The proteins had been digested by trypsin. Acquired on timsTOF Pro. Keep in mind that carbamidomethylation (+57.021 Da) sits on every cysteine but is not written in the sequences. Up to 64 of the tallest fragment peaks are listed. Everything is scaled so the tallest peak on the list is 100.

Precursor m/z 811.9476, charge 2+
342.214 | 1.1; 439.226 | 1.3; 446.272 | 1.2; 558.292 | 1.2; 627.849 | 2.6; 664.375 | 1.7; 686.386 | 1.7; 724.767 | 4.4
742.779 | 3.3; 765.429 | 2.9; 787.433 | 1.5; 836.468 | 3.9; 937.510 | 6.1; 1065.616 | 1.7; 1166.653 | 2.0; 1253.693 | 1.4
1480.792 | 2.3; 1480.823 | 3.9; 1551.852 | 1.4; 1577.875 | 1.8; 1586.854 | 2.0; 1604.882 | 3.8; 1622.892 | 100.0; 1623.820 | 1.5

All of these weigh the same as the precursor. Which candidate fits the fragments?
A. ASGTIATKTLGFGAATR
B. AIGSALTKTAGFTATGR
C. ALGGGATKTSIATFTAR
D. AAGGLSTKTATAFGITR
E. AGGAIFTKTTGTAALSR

D; AAGGLSTKTATAFGITR.

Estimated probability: 0.99
Assigned peaks:
mz,ion
1622.892,parent
937.510,y9
1480.823,y15
836.468,y8
765.429,y7
1166.653,y11
686.386,b8
1065.616,y10
664.375,y6
787.433,b9
1551.852,y16
1253.693,y12
439.226,b6-18
446.272,y4
558.292,b7